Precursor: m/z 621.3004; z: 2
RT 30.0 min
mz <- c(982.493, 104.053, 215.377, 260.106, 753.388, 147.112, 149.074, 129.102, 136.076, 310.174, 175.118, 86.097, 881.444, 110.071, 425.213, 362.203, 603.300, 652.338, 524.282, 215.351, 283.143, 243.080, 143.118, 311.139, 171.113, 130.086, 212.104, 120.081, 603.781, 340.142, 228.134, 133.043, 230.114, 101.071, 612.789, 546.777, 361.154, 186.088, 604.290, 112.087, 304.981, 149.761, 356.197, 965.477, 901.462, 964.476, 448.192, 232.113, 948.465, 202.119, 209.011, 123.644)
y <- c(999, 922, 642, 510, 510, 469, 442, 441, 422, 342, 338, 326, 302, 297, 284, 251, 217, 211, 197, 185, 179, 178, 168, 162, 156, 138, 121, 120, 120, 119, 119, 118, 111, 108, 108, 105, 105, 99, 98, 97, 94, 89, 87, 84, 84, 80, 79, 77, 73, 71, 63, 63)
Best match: MQTQTQVYSR [0.99]
Modified residues: none
Formula: C51H84N16O18S
Monoisotopic mass: 1240.5870 Da
Bonds covered: 7 of 9
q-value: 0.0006
Measured neutral mass: 1240.586 Da
Residues the ladder does not order: M1-Q2, Y8-S9
Ions assigned: 101.071 = immonium Q | 104.053 = immonium M | 112.087 = immonium R-NH3 | 136.076 = immonium Y | 175.118 = y1 | 202.119 = internal QT-CO | 212.104 = internal QT-H2O | 228.134 = internal QV | 230.114 = internal QT | 232.113 = a2 | 243.080 = b2-NH3 | 260.106 = b2 | 361.154 = b3 | 425.213 = y3 | 524.282 = y4 | 546.777 = y9-H2O++ | 612.789 = prec-NH3++ | 652.338 = y5 | 753.388 = y6 | 881.444 = y7 | 964.476 = y8-H2O | 965.477 = y8-H2O 13C | 982.493 = y8

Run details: Enzyme used for proteolysis: trypsin. Fragmentation by HCD; spectra measured on Q Exactive HF-X.